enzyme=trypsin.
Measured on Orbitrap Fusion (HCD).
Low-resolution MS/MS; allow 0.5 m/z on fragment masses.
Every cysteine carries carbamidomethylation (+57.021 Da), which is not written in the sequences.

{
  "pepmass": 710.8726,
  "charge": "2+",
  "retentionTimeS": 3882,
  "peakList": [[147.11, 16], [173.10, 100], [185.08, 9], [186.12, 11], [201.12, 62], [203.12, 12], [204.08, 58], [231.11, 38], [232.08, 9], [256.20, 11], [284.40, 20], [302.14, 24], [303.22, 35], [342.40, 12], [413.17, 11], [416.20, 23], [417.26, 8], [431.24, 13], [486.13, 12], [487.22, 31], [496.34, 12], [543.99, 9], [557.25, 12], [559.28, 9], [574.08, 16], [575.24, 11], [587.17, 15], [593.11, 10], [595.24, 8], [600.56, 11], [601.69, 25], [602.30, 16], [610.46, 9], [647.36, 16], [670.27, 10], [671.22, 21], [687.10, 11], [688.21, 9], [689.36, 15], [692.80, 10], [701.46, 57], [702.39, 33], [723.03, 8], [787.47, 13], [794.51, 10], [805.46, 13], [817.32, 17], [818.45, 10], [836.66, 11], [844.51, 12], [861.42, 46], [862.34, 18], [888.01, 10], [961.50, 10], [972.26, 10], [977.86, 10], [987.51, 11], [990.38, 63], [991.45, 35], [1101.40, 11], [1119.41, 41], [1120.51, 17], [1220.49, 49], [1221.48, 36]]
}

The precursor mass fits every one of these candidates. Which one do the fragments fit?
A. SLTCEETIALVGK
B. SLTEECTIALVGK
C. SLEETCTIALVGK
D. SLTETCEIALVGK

The answer is SLTEECTIALVGK, option B. Ion types: b and y; matched: 12 for A, 15 for B, 12 for C and 13 for D.

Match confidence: 0.99
Explained peaks: 173.10 = a2; 990.38 = y9; 201.12 = b2; 204.08 = y2; 701.46 = y7; 1220.49 = y11; 861.42 = y8; 1119.41 = y10; 1221.48 = y11 M+1; 303.22 = y3; 991.45 = y9 M+1; 702.39 = y7 M+1; 487.22 = y5; 302.14 = b3; 416.20 = y4; 862.34 = y8 M+1; 1120.51 = y10 M+1; 147.11 = y1; 431.24 = b4; 987.51 = b9-H2O; 600.56 = y6; 413.17 = b4-H2O; 186.12 = y2-H2O; 417.26 = y4 M+1